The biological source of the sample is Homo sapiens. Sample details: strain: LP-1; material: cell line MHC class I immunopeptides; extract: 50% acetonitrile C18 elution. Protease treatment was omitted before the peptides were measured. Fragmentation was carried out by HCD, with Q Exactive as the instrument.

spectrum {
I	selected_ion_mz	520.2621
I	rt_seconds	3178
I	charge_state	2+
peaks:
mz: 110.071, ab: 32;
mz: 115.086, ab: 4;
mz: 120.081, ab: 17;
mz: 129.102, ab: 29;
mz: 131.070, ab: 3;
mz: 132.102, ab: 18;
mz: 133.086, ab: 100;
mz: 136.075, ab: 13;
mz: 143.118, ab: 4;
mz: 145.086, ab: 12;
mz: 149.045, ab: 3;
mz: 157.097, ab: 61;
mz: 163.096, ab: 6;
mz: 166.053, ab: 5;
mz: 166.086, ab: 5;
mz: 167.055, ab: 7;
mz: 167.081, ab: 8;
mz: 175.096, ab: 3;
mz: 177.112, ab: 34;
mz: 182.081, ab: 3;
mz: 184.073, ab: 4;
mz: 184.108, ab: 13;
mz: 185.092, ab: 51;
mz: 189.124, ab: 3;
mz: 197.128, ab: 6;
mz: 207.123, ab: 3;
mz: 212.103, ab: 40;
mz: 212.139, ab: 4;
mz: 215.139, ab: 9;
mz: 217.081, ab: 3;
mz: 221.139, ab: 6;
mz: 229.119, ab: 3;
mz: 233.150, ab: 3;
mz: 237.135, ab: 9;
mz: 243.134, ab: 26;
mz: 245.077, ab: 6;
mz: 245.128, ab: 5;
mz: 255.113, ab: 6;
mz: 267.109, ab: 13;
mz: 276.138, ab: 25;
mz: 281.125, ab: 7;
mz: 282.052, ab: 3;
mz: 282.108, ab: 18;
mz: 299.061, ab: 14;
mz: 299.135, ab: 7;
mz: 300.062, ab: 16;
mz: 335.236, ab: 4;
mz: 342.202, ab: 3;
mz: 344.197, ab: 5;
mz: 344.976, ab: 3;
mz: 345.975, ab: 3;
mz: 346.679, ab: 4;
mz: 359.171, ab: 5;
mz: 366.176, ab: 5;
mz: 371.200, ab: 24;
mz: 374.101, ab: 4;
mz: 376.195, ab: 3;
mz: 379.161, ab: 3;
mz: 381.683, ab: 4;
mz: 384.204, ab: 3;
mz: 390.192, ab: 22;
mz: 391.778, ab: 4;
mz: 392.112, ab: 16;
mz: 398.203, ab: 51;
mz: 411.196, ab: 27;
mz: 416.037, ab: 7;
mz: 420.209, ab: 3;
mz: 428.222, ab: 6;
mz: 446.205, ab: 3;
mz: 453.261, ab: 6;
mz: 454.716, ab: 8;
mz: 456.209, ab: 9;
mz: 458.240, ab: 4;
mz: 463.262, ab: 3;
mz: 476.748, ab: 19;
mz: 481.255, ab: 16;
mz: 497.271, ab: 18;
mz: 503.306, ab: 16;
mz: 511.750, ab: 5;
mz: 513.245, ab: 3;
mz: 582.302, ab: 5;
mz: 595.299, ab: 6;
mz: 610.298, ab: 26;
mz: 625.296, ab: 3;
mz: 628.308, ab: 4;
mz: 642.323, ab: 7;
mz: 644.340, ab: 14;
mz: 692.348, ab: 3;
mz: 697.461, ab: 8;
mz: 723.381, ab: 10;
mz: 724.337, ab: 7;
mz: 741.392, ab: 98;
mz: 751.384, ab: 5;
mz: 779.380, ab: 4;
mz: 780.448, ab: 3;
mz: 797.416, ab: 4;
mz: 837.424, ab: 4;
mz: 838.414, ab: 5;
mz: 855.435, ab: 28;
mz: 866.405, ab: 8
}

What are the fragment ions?
132.102,y(1)
398.203,y(3)
497.271,y(4)
644.340,y(5)
741.392,y(6)
371.200,y(6)++
855.435,y(7)
428.222,y(7)++
476.748,y(8)++
185.092,b(2)
299.135,b(3)
642.323,b(6)
779.380,b(7)
390.192,b(7)++
454.716,b(8)++
243.134,y(2)-H2O
723.381,y(6)-H2O
837.424,y(7)-H2O
838.414,y(7)-NH3
167.081,b(2)-H2O
281.125,b(3)-H2O
282.108,b(3)-NH3
379.161,b(4)-NH3
625.296,b(6)-NH3
381.683,b(7)-NH3++
446.205,b(8)-NH3++
157.097,a(2)
751.384,a(7)
511.750,p-NH3++
184.108,int PN-CO
212.103,int PN
237.135,int VH
245.128,int PF
267.109,int HE
344.197,int PFV
359.171,int NPF
366.176,int VHE
384.204,int FVH
458.240,int NPFV
481.255,int PFVH
513.245,int FVHE
610.298,int PFVHE
692.348,int PNPFVH
110.071,immonium H
120.081,immonium F

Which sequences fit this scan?
SPNPFVHEL (0.99)

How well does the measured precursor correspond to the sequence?
That is an error of -3.6 ppm, since the calculated m/z is 520.2640.

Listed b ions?
b2, b3, b6, b7 and b8.

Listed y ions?
y1, y3, y4, y5, y6, y7 and y8.

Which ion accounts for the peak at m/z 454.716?
The identity of the m/z 454.716 peak is b(8)++: the first 8 residues (SPNPFVHE), charge 2+.